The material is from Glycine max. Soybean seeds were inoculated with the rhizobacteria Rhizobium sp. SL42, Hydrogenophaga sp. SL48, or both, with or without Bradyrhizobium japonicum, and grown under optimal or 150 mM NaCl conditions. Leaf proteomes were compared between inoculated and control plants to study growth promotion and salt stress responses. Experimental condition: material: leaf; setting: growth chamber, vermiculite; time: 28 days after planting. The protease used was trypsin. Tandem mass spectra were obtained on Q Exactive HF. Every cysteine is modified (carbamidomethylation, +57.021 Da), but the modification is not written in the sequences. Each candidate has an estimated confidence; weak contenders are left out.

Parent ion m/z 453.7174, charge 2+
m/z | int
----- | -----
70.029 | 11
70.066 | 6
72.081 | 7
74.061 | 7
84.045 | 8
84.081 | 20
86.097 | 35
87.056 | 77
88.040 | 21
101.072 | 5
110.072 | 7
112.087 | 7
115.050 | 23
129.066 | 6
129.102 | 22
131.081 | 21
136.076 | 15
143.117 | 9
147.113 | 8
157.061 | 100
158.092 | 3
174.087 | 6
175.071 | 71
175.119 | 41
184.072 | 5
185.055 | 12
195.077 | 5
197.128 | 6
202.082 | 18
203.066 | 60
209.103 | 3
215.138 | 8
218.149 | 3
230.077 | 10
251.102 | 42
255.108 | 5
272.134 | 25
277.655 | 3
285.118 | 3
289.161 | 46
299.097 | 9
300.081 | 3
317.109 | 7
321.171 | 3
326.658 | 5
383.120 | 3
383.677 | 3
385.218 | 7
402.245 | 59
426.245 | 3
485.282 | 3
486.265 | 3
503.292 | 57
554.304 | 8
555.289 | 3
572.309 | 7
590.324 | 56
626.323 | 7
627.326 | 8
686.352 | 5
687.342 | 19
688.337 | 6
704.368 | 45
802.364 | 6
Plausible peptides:
1. SDNSTINR (firm)
PTMs: none
Chemical formula: C34H59N13O16
Calculated mass: 905.4203 Da
Matched intensity: 66%
Bonds covered: 6 of 7
Measured neutral mass: 905.420 Da
Fragment annotation: [(74.061, "Imm-T"), (86.097, "Imm-L/I"), (87.056, "Imm-N"), (88.040, "Imm-D"), (112.087, "Imm-R-NH3"), (158.092, "y1-NH3"), (174.087, "int(NS-CO)"), (175.071, "a2"), (175.119, "y1"), (184.072, "int(NS-H2O)"), (185.055, "b2-H2O"), (197.128, "int(TI-H2O)"), (202.082, "int(NS)"), (203.066, "b2"), (215.138, "int(TI)"), (230.077, "int(DN)"), (272.134, "y2-NH3"), (289.161, "y2"), (299.097, "b3-H2O"), (300.081, "b3-NH3"), (317.109, "b3"), (385.218, "y3-NH3"), (402.245, "y3"), (485.282, "y4-H2O"), (486.265, "y4-NH3"), (503.292, "y4"), (572.309, "y5-H2O"), (590.324, "y5"), (686.352, "y6-H2O"), (687.342, "y6-NH3"), (704.368, "y6"), (802.364, "y7-NH3")]